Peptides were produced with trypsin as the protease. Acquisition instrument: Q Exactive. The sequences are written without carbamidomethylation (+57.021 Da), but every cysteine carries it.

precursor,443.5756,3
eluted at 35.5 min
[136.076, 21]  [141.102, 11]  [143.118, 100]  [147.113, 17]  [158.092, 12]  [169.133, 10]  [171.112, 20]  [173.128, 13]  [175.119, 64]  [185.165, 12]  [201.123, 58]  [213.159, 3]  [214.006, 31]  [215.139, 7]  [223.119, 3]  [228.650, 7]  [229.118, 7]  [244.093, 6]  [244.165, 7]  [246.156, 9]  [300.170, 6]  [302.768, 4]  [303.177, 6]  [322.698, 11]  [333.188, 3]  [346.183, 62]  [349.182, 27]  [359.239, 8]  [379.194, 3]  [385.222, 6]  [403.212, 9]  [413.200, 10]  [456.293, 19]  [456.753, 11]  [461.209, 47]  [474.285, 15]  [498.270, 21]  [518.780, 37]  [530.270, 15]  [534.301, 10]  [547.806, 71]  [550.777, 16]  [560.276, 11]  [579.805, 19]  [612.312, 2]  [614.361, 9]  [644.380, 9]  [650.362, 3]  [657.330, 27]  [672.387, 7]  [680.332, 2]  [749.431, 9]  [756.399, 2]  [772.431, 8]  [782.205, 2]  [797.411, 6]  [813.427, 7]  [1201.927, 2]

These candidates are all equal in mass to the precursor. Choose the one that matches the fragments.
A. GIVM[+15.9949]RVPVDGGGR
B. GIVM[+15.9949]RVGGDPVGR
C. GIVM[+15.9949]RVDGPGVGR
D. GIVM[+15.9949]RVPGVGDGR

(A)

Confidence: secure
Peak annotations: 143.12 = a2, 158.09 = y1-17, 171.11 = b2, 175.12 = y1, 185.17 = int(IV-28), 213.16 = int(IV), 346.18 = y4, 385.22 = b7^2, 403.21 = int(VM[+15.9949]R), 456.75 = y9^2, 461.21 = y5, 498.27 = y10-64^2, 530.27 = y10^2, 547.81 = y11-64^2, 560.28 = y6, 579.81 = y11^2, 657.33 = y7, 672.39 = b6, 756.40 = y8